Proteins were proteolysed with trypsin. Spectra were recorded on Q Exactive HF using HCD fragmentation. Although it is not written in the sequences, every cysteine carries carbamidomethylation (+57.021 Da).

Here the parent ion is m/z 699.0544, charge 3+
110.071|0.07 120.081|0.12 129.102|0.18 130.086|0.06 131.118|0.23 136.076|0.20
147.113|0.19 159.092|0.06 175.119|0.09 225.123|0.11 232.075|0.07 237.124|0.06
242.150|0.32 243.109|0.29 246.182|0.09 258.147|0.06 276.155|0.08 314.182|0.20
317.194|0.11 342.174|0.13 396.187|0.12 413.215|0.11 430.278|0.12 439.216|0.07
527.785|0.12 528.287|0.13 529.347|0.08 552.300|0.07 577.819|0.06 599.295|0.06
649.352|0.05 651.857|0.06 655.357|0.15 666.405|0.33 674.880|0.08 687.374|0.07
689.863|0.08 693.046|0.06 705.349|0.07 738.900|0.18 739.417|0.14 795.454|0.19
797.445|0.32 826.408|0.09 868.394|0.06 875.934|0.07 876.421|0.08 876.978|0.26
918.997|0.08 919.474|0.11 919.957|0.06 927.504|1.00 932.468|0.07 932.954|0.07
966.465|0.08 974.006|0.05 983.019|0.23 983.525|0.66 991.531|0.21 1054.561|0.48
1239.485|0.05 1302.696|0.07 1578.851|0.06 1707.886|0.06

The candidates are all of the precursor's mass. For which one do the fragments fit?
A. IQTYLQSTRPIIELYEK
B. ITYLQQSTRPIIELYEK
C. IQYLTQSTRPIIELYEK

A (IQTYLQSTRPIIELYEK). Matched b and y ions per candidate: 11 for A, 7 for B and 9 for C.

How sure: 99%
Assignments:
927.504 → y(15) 2+
242.150 → b(2)
876.978 → y(14) 2+
983.019 → y(16)-NH3 2+
991.531 → y(16) 2+
136.076 → Y immonium
795.454 → y(13) 2+
147.113 → y(1)
738.900 → y(12) 2+
129.102 → y(1)-H2O
225.123 → b(2)-NH3
276.155 → y(2)
918.997 → y(15)-NH3 2+
674.880 → y(11) 2+
439.216 → y(3)
552.300 → y(4)
693.046 → prec-H2O 3+
258.147 → y(2)-H2O
130.086 → y(1)-NH3